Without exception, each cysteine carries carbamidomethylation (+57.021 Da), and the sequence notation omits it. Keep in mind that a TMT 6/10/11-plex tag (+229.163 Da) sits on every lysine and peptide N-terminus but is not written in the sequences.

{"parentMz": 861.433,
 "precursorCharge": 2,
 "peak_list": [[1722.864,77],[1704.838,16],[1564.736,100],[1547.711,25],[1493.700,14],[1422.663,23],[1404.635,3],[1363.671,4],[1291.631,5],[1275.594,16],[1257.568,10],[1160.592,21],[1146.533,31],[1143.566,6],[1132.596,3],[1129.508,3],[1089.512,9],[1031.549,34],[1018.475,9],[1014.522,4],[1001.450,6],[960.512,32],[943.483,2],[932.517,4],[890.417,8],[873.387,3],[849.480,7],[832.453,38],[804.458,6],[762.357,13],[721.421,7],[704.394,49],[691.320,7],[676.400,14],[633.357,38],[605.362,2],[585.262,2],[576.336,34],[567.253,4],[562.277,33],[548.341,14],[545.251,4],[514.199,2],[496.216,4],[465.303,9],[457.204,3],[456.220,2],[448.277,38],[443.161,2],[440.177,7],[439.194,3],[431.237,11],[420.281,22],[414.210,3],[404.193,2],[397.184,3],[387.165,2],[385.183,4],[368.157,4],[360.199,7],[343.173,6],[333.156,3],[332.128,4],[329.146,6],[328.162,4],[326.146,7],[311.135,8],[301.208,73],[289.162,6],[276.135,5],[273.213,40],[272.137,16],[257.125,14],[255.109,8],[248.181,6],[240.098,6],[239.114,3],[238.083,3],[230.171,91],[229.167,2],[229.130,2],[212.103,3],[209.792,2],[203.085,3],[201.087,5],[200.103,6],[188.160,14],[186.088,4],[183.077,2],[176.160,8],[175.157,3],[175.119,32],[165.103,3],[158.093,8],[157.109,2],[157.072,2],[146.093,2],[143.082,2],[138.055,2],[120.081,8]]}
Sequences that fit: {"AFQGAQQAEMAANR": 0.99}
PTMs: only the fixed ones | Formula: C69[13C]4H117N22[15N]O23S | Theoretical neutral mass: 1720.8518 Da | Matched intensity: 68% | Bonds covered: 13 of 13 | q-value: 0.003 | Precursor neutral mass: 1720.851 Da
Fragment matches:
ion	m/z
y1 +R	175.119
y2 +N	289.162
y3 +A	360.199
y4 +A	431.237
y5 +M	562.277
y6 +E	691.320
y7 +A	762.357
y8 +Q	890.417
y9 +Q	1018.475
y10 +A	1089.512
y11 +G	1146.533
b1 +A	301.208
b2 +F	448.277
b3 +Q	576.336
b4 +G	633.357
b5 +A	704.394
b6 +Q	832.453
b7 +Q	960.512
b8 +A	1031.549
b9 +E	1160.592
b10 +M	1291.631
y1-H2O	157.109
y1-NH3	158.093
y2-NH3	272.137
y3-NH3	343.173
y4-NH3	414.210
y8-NH3	873.387
y9-NH3	1001.450
y11-NH3	1129.508
y12-NH3	1257.568
y13-NH3	1404.635
b7-NH3	943.483
b8-NH3	1014.522
b9-NH3	1143.566
a1	273.213
a2	420.281
a3	548.341
a4	605.362
a5	676.400
a6	804.458
a7	932.517
a9	1132.596
int(AA)	143.082
int(AE-H2O)	183.077
int(QG)	186.088
int(AQ)	200.103
int(AE)	201.087
int(MA)	203.085
int(QQ-CO)	229.130
int(QQ)	257.125
int(FQ)	276.135
int(QAE-H2O)	311.135
int(AQQ)	328.162
int(QAE)	329.146
int(AEM)	332.128
int(FQG)	333.156
int(QGAQ)	385.183
int(FQGA)	404.193
int(QQAE)	457.204
immonium F	120.081
intact tag	230.171

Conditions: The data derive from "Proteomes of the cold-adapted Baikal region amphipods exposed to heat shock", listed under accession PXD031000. Sample conditions: organism: Eulimnogammarus verrucosus; material: whole body; mixed conditions: heat shock (24.6 °C, 24 h), control 6 °C before and after exposition, pooled reference. The digest was prepared with trypsin. The instrument was Q Exactive. The peak lists were processed by MaxQuant, which moves fragments of known charge to their 1+ m/z.